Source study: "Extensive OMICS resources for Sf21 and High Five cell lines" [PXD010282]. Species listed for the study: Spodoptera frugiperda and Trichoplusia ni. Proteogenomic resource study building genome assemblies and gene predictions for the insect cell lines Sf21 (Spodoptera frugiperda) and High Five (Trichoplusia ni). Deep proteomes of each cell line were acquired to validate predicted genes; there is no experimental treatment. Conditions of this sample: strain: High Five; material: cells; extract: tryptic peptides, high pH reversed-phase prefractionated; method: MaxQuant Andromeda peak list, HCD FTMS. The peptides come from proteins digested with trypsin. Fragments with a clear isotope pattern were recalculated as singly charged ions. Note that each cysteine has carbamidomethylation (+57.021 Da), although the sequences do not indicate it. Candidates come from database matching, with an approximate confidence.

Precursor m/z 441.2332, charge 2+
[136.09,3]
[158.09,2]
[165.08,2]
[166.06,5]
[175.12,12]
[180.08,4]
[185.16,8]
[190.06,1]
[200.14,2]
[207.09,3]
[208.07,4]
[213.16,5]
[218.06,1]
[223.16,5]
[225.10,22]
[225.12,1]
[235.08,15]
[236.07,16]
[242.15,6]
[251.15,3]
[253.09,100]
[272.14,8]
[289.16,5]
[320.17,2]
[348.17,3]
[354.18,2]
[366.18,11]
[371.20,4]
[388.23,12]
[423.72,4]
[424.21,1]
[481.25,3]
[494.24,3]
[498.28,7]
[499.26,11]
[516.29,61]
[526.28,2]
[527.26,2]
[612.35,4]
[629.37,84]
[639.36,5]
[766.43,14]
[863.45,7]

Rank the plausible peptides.
DHIQVNR - 99%

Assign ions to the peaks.
253.09 b(2)
629.37 y(5)
516.29 y(4)
225.10 a(2)
235.08 b(2)-H2O
766.43 y(6)
388.23 y(3)
175.12 y(1)
366.18 b(3)
499.26 y(4)-NH3
272.14 y(2)-NH3
498.28 y(4)-H2O
242.15 int(IQ)
223.16 int(HI-CO)
289.16 y(2)
612.35 y(5)-NH3
371.20 y(3)-NH3
348.17 b(3)-H2O
494.24 b(4)
251.15 int(HI)
158.09 y(1)-NH3
354.18 b(6) 2+

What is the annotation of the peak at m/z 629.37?
The peak at m/z 629.37 comes from y(5), that is, the last 5 residues (IQVNR), charge 1+.